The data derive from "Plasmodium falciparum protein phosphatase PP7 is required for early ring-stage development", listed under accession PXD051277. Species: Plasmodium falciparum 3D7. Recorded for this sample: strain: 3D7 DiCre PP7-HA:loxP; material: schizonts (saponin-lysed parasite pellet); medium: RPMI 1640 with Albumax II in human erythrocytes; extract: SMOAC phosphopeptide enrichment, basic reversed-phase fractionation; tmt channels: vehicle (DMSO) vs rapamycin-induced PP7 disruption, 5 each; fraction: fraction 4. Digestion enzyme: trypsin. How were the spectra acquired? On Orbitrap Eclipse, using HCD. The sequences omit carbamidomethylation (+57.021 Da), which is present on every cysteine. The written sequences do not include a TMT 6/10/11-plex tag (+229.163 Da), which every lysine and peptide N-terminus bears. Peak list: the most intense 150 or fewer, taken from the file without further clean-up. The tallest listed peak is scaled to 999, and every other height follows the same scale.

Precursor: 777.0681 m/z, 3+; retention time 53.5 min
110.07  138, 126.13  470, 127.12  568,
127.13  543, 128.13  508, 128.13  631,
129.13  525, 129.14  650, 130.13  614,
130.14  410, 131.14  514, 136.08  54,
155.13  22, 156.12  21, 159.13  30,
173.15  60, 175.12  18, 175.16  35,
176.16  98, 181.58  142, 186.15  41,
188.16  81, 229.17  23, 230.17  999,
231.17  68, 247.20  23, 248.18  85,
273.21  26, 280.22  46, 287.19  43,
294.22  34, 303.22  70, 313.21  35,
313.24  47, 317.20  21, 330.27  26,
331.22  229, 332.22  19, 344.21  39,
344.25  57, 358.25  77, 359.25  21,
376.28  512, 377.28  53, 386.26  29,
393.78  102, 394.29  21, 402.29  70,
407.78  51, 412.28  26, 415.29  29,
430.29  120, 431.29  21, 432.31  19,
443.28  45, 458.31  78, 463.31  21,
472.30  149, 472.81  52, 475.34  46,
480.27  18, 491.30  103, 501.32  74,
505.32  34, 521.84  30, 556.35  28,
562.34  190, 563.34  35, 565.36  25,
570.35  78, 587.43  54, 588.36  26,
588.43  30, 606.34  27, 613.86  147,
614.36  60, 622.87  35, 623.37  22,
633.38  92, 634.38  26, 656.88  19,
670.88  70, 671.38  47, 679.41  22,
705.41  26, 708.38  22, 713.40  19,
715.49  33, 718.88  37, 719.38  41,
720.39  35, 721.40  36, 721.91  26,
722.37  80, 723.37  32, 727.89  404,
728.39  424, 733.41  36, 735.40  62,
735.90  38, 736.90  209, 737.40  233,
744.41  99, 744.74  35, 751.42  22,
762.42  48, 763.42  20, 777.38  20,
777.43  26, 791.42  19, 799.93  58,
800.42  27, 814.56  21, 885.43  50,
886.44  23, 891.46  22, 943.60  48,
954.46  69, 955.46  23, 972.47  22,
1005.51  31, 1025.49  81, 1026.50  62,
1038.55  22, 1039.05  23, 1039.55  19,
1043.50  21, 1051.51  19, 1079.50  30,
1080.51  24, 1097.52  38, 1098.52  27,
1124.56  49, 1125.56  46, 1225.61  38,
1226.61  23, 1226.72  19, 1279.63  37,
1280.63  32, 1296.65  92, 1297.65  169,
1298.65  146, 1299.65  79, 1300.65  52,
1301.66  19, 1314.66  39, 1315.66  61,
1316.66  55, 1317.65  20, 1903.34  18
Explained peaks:
y1 +K: 376.28
y2 +D: 491.30
y3 +A: 562.34
y4 +A: 633.38
y5 +E: 762.42
y6 +E: 891.46
y7 +N: 1005.51
b1 +K: 587.43
b1++: 294.22
b2 +Q: 715.49
b2++: 358.25
b3 +V: 814.56
b3++: 407.78
b4 +E: 943.60
b4++: 472.30
b5++ +V: 521.84
b6-H3PO4++: 556.35
b7-H3PO4: 1226.72
b7-H3PO4++: 613.86
b8-H3PO4++: 670.88
b9-H3PO4++: 735.40
b10-H3PO4++: 799.93
prec-H3PO4+++: 744.41
tag ion: 230.17
reporter ion: 126.13
reporter ion: 127.12
reporter ion: 127.13
reporter ion: 128.13
reporter ion: 128.13
reporter ion: 129.13
reporter ion: 129.14
reporter ion: 130.13
reporter ion: 130.14
reporter ion: 131.14
tag ion isotope: 231.17
y1 isotope: 377.28
b4++ isotope: 472.81
y3 isotope: 563.34
b1 isotope: 588.43
b7-H3PO4++ isotope: 614.36
y4 isotope: 634.38
b8-H3PO4++ isotope: 671.38
b9-H3PO4++ isotope: 735.90
prec-H3PO4+++ isotope: 744.74
y5 isotope: 763.42
b10-H3PO4++ isotope: 800.42
Proposed peptides:
1. KQVEVS[Phospho]DNEEAADK | very strong
Modified residues: phosphorylation on S6
Elemental formula: C87[13C]12H165N21[15N]3O37P
Error: +0.3 ppm
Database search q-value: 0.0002
Stretches of unproven order: S6-D7